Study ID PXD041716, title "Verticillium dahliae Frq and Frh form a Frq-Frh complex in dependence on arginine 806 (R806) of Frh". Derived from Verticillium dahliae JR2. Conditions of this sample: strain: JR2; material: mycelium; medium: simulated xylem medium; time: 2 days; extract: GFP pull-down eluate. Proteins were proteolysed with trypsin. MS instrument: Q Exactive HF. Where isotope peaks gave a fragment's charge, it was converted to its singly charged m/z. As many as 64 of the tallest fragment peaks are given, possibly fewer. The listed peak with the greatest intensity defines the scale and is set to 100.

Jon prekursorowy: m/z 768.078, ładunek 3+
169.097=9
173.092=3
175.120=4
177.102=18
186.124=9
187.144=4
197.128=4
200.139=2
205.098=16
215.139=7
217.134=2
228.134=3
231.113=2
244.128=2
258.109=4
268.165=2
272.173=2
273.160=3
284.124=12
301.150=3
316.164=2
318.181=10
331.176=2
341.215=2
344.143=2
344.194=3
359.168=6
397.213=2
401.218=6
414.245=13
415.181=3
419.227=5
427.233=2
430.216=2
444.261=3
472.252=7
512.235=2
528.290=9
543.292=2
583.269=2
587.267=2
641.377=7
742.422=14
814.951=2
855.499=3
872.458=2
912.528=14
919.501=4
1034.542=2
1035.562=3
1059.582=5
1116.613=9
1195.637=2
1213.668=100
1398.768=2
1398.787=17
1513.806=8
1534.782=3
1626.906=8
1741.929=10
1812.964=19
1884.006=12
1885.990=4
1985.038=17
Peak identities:
y1+: 175.120
y4+: 414.245
y5+: 528.290
y6+: 641.377
y7+: 742.422
y8+: 855.499
y9+: 912.528
y10+: 1059.582
y11+: 1116.613
y12+: 1213.668
y13+: 1398.787
y14+: 1513.806
y15+: 1626.906
y16+: 1741.929
y17+: 1812.964
y18+: 1884.006
y19+: 1985.038
b2+: 205.098
b3+: 318.181
b4+: 419.227
y4-NH3+: 397.213
y12-H2O+: 1195.637
b4-H2O+: 401.218
b5-H2O+: 472.252
b6-H2O+: 543.292
a2+: 177.102
PA internal: 169.097
TA internal: 173.092
LT-CO internal: 187.144
LT-H2O internal: 197.128
LN-CO internal: 200.139
LT internal: 215.139
LN internal: 228.134
TAA internal: 244.128
AAD internal: 258.109
DK(cam) internal: 301.150
DLD internal: 344.143
ADLD internal: 415.181
Call: GFLTAADLDK(cam)PGFGLTLNPAAR (likely); or GFLTAADLD(cam)KPGFGLTLNPAAR (unlikely)